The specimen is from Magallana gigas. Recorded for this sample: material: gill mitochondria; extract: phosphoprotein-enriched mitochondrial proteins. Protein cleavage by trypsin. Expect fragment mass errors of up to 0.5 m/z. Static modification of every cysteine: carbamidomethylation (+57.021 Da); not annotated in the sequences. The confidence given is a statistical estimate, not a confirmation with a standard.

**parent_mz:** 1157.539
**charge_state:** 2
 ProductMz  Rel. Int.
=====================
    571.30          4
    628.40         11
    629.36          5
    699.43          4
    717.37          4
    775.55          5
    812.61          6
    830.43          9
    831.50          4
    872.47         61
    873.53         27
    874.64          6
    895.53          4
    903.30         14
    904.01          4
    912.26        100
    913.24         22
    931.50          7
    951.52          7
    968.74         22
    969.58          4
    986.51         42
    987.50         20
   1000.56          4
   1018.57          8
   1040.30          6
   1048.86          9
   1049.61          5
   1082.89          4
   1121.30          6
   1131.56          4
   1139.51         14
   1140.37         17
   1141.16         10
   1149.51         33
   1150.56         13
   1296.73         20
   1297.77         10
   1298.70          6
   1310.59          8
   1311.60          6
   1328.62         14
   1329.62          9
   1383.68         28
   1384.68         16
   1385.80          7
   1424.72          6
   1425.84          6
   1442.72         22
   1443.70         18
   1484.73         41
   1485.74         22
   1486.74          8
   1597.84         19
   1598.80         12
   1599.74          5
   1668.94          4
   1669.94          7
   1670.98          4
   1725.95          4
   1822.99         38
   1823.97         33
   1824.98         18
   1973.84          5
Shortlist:
#1 SMCLPGALTSFYNPFGNNPAR, 0.99
Elemental formula: C102H152N28O30S2; Theoretical neutral mass: 2313.0671 Da; Matched intensity: 78%; Backbone bonds with an ion: 13 of 20; Measured neutral mass: 2313.063 Da; Residues the ladder does not order: S1-M2, P5-G6, G16-R21
What each peak is: 628.40 y6, 629.36 y6 isotope, 699.43 b7-H2O, 717.37 b7, 775.55 y7, 830.43 b8, 831.50 b8 isotope, 872.47 y8, 873.53 y8 isotope, 912.26 y17^2, 931.50 b9, 968.74 y18^2, 986.51 y9, 987.50 y9 isotope, 1000.56 b10-H2O, 1018.57 b10, 1048.86 y19^2, 1131.56 y10-H2O, 1149.51 y10, 1150.56 y10 isotope, 1296.73 y11, 1297.77 y11 isotope, 1310.59 b12-H2O, 1311.60 b12-H2O isotope, 1328.62 b12, 1329.62 b12 isotope, 1383.68 y12, 1384.68 y12 isotope, 1424.72 b13-H2O, 1442.72 b13, 1443.70 b13 isotope, 1484.73 y13, 1485.74 y13 isotope, 1597.84 y14, 1598.80 y14 isotope, 1668.94 y15, 1822.99 y17, 1823.97 y17 isotope